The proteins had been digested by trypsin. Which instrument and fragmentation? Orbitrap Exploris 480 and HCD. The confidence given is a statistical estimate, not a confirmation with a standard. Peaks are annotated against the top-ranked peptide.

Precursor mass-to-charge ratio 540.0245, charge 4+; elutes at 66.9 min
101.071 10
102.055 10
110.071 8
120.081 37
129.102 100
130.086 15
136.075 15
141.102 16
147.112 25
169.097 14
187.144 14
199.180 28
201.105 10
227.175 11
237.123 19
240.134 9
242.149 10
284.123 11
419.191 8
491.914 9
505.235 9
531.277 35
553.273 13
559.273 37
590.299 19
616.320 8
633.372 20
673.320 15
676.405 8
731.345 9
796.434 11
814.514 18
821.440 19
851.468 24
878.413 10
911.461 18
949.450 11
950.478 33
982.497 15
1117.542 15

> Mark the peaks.
147.112: y1 | 240.134: y4²⁺ | 616.320: y5 | 731.345: y6 | 878.413: y7 | 949.450: y8 | 1117.542: y10 | 559.273: y10²⁺ | 673.320: y12²⁺ | 491.914: y13³⁺ | 129.102: y1-H2O | 130.086: y1-NH3 | 102.055: a1 | 101.071: Imm-Q | 110.071: Imm-H | 120.081: Imm-F

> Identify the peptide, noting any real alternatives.
EELQAIKPMPAAFDHNFAK (very high, 99%)

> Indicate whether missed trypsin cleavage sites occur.
None were missed.

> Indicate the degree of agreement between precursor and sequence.
Taking 540.0254 as the calculated m/z, the error equals -1.7 ppm.